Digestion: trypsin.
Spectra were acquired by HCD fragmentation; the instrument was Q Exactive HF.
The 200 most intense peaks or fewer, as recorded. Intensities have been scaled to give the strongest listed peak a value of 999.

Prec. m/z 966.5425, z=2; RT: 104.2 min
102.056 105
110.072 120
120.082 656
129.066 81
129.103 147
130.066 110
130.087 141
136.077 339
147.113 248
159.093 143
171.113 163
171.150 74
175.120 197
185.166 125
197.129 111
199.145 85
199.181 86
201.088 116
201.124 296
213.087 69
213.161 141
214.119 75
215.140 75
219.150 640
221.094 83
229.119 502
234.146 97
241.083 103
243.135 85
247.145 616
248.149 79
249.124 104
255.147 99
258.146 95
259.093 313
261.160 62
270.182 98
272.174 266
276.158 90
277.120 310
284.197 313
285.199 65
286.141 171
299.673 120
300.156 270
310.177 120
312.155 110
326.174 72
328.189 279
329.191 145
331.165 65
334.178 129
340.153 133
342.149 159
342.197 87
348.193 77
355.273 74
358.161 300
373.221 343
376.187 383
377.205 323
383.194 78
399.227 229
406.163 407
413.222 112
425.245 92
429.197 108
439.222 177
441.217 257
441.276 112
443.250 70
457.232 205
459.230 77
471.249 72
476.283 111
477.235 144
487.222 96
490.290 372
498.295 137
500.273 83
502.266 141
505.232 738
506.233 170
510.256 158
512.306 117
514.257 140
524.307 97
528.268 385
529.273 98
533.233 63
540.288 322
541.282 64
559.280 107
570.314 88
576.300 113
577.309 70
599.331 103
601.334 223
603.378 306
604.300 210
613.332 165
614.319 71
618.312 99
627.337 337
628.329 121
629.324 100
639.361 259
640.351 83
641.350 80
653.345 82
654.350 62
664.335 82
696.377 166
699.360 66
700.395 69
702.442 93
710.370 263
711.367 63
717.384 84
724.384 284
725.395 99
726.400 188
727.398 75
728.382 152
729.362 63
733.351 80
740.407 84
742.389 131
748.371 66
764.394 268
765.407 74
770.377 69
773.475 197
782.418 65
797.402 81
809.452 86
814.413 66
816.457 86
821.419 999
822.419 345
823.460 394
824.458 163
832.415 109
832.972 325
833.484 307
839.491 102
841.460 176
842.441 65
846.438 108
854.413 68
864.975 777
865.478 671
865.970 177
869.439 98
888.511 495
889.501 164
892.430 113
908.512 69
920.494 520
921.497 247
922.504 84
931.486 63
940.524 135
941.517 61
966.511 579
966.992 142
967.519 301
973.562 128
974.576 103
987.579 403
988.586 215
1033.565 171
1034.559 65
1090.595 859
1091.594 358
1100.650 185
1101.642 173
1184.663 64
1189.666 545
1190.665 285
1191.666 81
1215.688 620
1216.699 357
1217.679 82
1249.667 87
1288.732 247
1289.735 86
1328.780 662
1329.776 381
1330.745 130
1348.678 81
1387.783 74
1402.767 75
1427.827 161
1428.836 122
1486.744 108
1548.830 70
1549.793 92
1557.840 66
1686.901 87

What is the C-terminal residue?
K, lysine.

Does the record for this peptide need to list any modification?
No, none.

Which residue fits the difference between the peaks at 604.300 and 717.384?
Gap 113.084: leucine or isoleucine (L/I), residue mass 113.084.

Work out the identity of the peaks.
147.113 is y1, 276.158 is y2, 377.205 is y3, 490.290 is y4, 603.378 is y5, 702.442 is y6, 773.475 is y7, 888.511 is y8, 987.579 is y9, 1100.650 is y10, 1215.688 is y11, 1328.780 is y12, 1427.827 is y13, 247.145 is b2, 376.187 is b3, 505.232 is b4, 604.300 is b5, 717.384 is b6, 832.415 is b7, 129.103 is y1-H2O, 130.087 is y1-NH3, 258.146 is y2-H2O, 487.222 is b4-H2O, 814.413 is b7-H2O, 219.150 is a2, 348.193 is a3, 477.235 is a4, 284.197 is internal AVI, 286.141 is internal VDA, 328.189 is internal VLD, 340.153 is internal EEV-H2O, 358.161 is internal EEV, 399.227 is internal LVDA, 406.163 is internal FEE, 441.276 is internal VLDL, 457.232 is internal EVLD, 471.249 is internal EEVL, 102.056 is E immonium, 120.082 is F immonium, 248.149 is b2 13C, 285.199 is internal AVI 13C, 506.233 is b4 13C, 988.586 is y9 13C, 1216.699 is y11 13C, 1329.776 is y12 13C, 1428.836 is y13 13C

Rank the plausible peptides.
VFEEVLDLVDAVILTEK (0.99)

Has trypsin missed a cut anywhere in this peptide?
No.

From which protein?
Major vault protein (MVP, Q14764), residues 208 to 224.